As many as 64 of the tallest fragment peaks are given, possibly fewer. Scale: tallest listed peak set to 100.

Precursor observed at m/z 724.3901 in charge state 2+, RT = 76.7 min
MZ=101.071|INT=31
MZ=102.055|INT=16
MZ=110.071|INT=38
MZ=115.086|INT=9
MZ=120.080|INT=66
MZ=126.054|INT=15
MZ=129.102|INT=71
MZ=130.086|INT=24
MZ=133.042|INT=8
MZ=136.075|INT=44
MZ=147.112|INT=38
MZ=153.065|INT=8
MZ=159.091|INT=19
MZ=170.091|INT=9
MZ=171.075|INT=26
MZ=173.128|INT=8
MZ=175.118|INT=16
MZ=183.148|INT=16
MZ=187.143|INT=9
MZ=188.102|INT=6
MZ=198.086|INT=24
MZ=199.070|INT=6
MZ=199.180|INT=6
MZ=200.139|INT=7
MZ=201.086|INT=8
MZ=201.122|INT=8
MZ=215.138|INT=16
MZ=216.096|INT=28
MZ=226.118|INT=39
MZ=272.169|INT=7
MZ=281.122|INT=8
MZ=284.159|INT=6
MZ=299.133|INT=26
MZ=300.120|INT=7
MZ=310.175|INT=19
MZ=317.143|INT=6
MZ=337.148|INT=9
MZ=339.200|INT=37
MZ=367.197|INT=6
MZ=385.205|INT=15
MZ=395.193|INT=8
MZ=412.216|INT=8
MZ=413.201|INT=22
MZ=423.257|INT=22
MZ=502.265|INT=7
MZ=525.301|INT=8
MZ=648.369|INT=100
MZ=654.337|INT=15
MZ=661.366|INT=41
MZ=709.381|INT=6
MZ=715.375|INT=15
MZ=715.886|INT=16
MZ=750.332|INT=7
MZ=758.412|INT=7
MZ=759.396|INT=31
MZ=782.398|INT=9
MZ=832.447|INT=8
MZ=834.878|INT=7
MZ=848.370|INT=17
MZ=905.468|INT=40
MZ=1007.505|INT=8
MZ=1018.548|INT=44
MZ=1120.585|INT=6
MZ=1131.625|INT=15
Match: QSTLLEQPQLYK, very high, 99%
Modifications: none | Elemental formula: C65H106N16O21 | Precursor mass error: -4.3 ppm | Bonds covered: 8 of 11 | Organism: Mytilus edulis | Observed mass: 1446.766 Da | Residues whose order the peaks leave open: Q1-S2, E6-Q7, P8-Q9
Interpreted peaks: y5 (648.369), y1-H2O (129.102), immonium Y (136.075), y8 (1018.548), y7 (905.468), int(QP) (226.118), y1 (147.112), int(PQL) (339.200), y6-NH3 (759.396), a1 (101.071), b2 (216.096), b3-H2O (299.133), b2-H2O (198.086), y1-NH3 (130.086), b4-NH3 (413.201), y3 (423.257), y2 (310.175), immonium E (102.055), int(TL) (215.138), y9 (1131.625), prec-H2O 2+ (715.375), b6-H2O (654.337), b7-H2O (782.398), int(TL-CO) (187.143), b9-H2O (1007.505), b5-H2O (525.301), b4-H2O (412.216), b3-NH3 (300.120), int(PQLY) (502.265), b10-H2O (1120.585), b3 (317.143), a2 (188.102), b2-NH3 (199.070)

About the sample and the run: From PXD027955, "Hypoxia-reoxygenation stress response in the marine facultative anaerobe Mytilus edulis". Organism(s): Mytilus edulis. Sample conditions: material: digestive gland mitochondria; extract: phosphoprotein enrichment; treatment: normoxic control. Peptides were produced with trypsin as the protease. These spectra were measured on Q Exactive.